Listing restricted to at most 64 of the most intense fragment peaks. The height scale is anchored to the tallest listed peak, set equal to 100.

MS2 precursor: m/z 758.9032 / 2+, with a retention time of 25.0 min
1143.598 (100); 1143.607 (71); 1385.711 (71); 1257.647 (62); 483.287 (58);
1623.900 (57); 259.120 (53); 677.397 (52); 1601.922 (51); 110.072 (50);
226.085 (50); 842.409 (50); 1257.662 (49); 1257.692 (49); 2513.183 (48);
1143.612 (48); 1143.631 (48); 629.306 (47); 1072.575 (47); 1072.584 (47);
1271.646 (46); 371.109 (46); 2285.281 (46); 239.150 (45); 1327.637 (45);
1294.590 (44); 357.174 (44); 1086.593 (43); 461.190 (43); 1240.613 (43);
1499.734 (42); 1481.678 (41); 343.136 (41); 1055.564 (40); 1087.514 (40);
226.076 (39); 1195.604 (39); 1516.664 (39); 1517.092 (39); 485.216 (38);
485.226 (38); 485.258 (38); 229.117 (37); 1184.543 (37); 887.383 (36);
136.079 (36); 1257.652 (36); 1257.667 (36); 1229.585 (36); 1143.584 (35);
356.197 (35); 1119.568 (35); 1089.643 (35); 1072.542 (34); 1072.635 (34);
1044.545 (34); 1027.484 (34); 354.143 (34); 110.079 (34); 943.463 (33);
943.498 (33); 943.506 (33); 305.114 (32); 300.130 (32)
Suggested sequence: GNQLFRINEANQL 99%
Modifications: none; Chemical formula: C65H105N21O21; Calculated monoisotopic mass: 1515.7794 Da; Share of listed intensity explained: 20%; Bonds covered: 6 of 12; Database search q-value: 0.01; Species: Homo sapiens; Order not fixed by the main ion series: G1-Q3, L4-N8
Matched peaks: 1385.711: b12, 1257.647: b11, 629.306: b11^2, 357.174: y3-17, 1086.593: y9-18, 1240.613: b11-17, 1087.514: y9-17, 1143.584: b10, 356.197: y3-18, 1072.542: b9, 1044.545: a9, 943.506: b8, 300.130: b3

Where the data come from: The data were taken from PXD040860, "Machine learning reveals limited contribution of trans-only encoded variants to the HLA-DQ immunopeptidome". Taxon: Homo sapiens. Recorded for this sample: run type: fraction series; strain: IHW09063; material: HLA-homozygous B lymphoblastoid cells; medium: RPMI with 15% fetal bovine serum and sodium pyruvate; extract: HLA-DQ-bound peptides (SPVL3 antibody affinity eluate); fraction: RP-HPLC fraction 22. Enzyme: none (no digestion step). Mass spectrometer used: TripleTOF 5600.